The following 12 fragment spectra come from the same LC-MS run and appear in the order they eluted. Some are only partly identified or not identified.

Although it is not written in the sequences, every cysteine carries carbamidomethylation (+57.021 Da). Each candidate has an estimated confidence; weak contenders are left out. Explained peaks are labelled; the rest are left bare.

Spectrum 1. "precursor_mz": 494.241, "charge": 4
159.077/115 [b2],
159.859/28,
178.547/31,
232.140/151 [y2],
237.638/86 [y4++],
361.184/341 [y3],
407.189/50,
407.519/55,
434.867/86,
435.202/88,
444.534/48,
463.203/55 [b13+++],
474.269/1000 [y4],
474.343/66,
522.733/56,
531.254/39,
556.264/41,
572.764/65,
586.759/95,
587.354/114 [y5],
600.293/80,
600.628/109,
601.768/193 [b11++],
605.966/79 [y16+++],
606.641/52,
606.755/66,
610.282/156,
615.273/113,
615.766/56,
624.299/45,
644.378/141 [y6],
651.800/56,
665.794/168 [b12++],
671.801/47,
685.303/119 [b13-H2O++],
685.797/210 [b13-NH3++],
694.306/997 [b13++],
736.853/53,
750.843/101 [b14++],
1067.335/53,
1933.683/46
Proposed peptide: SAGESFRHESNQGIIEGR (confidence 90%)
Explained intensity: 70% | Backbone bonds with an ion: 7 of 17 | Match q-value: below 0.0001 | Taxon: Ferrimicrobium acidiphilum | Order not fixed by the main ion series: S1-A2, G3-N11, G17-R18

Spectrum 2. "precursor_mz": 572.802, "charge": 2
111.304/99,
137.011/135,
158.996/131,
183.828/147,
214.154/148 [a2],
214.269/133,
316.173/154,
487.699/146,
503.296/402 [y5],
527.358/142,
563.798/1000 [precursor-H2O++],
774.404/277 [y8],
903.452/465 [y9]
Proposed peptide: QLEGDVATGVR (confidence 90%)
Explained intensity: 68% | Backbone bonds with an ion: 3 of 10 | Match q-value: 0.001 | Taxon: Ferrimicrobium acidiphilum | Order not fixed by the main ion series: Q1-L2, G4-V6, A7-R11

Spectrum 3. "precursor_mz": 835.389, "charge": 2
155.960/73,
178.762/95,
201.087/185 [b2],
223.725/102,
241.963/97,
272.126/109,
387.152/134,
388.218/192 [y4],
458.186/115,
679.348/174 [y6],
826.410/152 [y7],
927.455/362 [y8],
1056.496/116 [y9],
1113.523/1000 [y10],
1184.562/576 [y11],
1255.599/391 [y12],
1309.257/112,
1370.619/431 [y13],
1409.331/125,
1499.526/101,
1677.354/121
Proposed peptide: EAVDAAGETFYQGPSK (confidence 99%)
Explained intensity: 75% | Backbone bonds with an ion: 10 of 15 | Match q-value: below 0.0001 | Taxon: Ferrimicrobium acidiphilum | Order not fixed by the main ion series: E1-A2, Y11-Q12, G13-K16

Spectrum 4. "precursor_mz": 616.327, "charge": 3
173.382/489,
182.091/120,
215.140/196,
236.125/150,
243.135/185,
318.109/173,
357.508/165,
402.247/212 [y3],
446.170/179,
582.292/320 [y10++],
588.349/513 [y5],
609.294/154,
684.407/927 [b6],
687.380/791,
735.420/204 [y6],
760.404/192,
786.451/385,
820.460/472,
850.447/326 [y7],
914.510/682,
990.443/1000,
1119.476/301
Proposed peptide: LLRDSVPSEDFSVVQR (confidence 90%)
Explained intensity: 31% | Backbone bonds with an ion: 5 of 15 | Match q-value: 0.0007 | Taxon: Ferrimicrobium acidiphilum | Order not fixed by the main ion series: L1-V6, P7-E9, S12-V13, V14-R16

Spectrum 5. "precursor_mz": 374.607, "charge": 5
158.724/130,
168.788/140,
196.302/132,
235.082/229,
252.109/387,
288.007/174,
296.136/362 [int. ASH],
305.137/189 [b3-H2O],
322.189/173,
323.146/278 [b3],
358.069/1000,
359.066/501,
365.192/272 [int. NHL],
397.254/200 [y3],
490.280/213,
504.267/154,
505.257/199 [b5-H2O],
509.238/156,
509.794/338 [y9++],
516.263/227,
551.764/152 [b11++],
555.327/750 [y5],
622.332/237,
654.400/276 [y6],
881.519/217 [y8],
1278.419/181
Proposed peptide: ANHLSASAVHNLVASHIK (confidence 90%)
Explained intensity: 44% | Backbone bonds with an ion: 7 of 17 | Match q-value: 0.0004 | Taxon: Ferrimicrobium acidiphilum | Order not fixed by the main ion series: A1-H3, L4-V9, A14-S15, H16-K18

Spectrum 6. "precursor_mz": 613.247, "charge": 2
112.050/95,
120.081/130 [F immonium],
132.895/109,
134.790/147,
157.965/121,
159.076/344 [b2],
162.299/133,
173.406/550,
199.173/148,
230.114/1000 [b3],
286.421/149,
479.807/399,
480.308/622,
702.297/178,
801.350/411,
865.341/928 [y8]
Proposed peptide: SAAMPPGGM(+15.99)EDF (confidence 90%)
Explained intensity: 44% | Backbone bonds with an ion: 3 of 11 | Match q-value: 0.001 | Taxon: Ferrimicrobium acidiphilum | Order not fixed by the main ion series: S1-A2, P5-F12

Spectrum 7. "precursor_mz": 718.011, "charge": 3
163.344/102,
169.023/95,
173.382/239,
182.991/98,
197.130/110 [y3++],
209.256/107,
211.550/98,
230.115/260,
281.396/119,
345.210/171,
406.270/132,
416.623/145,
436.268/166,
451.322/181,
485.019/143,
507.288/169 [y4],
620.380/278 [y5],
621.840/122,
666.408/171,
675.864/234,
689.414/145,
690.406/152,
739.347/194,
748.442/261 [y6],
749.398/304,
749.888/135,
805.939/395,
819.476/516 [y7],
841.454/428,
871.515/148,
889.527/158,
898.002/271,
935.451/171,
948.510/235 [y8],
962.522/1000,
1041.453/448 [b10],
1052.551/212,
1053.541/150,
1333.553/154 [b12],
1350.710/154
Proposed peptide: DAIDGHTTTEYEAQINFVK (confidence 90%)
Explained intensity: 25% | Backbone bonds with an ion: 7 of 18 | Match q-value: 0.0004 | Taxon: Ferrimicrobium acidiphilum | Order not fixed by the main ion series: D1-E10, F17-K19

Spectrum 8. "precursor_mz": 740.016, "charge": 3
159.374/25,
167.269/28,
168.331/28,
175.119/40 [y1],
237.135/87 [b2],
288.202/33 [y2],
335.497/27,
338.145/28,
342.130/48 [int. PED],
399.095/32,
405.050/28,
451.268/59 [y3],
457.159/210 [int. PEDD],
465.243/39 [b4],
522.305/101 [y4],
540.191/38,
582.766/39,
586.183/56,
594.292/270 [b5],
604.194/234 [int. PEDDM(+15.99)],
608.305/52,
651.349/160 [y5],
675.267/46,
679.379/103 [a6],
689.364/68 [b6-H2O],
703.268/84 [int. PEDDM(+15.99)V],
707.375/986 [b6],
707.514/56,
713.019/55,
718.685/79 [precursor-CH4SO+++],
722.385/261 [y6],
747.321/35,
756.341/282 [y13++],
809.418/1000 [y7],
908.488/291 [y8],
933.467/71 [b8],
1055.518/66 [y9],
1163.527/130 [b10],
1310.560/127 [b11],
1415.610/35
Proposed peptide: HVEVEIPEDDM(+15.99)VSAEAYLR (confidence 99%)
Explained intensity: 89% | Backbone bonds with an ion: 14 of 18 | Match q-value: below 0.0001 | Taxon: Ferrimicrobium acidiphilum | Order not fixed by the main ion series: H1-V2, E3-V4, P7-E8

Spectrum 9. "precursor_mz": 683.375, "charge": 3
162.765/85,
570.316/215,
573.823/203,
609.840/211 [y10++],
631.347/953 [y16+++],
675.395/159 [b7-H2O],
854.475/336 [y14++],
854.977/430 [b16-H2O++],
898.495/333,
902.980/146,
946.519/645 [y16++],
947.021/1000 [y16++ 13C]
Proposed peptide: GVPSPVRHPELVDMVIFR (confidence 60%) or something unlisted (confidence 40%)

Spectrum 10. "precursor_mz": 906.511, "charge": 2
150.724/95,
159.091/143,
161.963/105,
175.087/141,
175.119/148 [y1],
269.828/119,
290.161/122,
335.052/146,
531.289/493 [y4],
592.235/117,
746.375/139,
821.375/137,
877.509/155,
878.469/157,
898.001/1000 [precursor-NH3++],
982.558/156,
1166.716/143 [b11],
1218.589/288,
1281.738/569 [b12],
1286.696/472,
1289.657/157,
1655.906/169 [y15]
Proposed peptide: RGPIFANILLADELNR (confidence 90%)
Explained intensity: 49% | Backbone bonds with an ion: 4 of 15 | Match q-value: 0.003 | Taxon: Ferrimicrobium acidiphilum | Order not fixed by the main ion series: G2-A11, E13-N15

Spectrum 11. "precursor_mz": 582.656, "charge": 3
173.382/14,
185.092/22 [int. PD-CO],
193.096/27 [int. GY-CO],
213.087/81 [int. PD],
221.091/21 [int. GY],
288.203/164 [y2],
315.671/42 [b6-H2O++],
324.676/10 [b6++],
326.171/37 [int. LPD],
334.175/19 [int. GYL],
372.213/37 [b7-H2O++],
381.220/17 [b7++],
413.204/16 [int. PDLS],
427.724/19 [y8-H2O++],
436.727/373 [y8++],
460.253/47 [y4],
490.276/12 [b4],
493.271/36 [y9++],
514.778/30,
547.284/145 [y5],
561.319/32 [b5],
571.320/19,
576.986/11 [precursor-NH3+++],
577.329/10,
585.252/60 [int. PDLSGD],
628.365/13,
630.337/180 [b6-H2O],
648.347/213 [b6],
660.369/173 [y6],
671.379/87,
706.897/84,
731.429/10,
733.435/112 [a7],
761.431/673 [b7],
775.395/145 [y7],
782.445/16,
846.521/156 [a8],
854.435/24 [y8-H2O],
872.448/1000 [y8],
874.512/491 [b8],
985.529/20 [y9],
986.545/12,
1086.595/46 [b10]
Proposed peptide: RGYLASLLPDLSGDLR (confidence 99%)
Explained intensity: 94% | Backbone bonds with an ion: 10 of 15 | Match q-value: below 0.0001 | Taxon: Ferrimicrobium acidiphilum | Order not fixed by the main ion series: R1-L4, G13-D14, L15-R16

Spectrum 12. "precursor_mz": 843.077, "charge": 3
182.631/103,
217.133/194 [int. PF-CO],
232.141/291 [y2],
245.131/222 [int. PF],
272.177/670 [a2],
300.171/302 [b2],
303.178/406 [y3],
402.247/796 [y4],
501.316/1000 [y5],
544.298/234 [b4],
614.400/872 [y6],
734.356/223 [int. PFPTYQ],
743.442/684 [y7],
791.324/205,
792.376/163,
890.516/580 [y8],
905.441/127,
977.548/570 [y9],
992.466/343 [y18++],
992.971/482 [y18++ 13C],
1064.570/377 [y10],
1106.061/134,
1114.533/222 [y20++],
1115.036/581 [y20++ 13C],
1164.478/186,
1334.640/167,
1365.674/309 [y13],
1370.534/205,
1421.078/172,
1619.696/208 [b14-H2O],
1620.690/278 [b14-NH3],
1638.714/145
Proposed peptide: WIPFPTYQEGDESSFELVVAGR (confidence 99%)
Explained intensity: 86% | Backbone bonds with an ion: 12 of 21 | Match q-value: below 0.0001 | Taxon: Ferrimicrobium acidiphilum | Order not fixed by the main ion series: W1-I2, P3-F4, P5-E9, G10-E12, G21-R22

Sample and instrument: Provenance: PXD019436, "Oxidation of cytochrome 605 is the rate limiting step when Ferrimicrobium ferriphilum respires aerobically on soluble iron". The biological source of the sample is Ferrimicrobium acidiphilum DSM 19497. Digested with trypsin. Tandem mass spectra were obtained on Orbitrap Fusion by means of HCD fragmentation.